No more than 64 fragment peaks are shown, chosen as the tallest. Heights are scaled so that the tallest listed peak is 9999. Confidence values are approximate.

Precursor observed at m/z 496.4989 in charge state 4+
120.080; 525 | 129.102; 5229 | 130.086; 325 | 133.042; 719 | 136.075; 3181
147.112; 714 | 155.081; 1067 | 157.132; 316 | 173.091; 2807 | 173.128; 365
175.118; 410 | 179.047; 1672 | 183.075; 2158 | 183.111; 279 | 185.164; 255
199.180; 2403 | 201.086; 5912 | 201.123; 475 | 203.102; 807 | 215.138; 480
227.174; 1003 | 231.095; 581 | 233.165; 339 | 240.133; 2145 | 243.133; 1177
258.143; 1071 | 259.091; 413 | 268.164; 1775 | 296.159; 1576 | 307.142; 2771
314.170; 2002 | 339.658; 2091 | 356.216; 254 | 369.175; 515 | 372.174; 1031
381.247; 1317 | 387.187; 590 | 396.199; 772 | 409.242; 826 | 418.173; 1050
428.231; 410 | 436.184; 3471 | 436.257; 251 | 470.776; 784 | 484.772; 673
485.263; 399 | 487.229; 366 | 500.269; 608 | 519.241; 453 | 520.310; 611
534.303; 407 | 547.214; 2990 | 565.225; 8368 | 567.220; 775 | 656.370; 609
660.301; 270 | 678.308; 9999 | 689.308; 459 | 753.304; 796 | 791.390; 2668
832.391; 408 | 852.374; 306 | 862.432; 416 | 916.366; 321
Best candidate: KVSGPKEEIVYSM(ox)ENEK - probable, 90%
Monoisotopic mass: 1981.9667 Da
Precursor error: -0.1 ppm
Bonds covered: 6 of 16
Measured neutral mass: 1981.966 Da
Residues the ladder does not order: K1-E8, S12-M13, E14-E16
Explained peaks: y1-H2O = 129.102; y1-NH3 = 130.086; immonium Y = 136.075; y1 = 147.112; y2-H2O = 258.143; b8²⁺ = 428.231; b9²⁺ = 484.772; y4 = 519.241; b10²⁺ = 534.303; y6-CH4SO = 689.308; y6 = 753.304; y7-CH4SO = 852.374; y7 = 916.366

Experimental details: This one is from Caenorhabditis elegans. Experimental condition: material: embryos; treatment: heat stress (26 °C); extract: GFP-Trap immunoprecipitation. Enzyme used for proteolysis: trypsin. These are HCD spectra acquired on Orbitrap Exploris 480.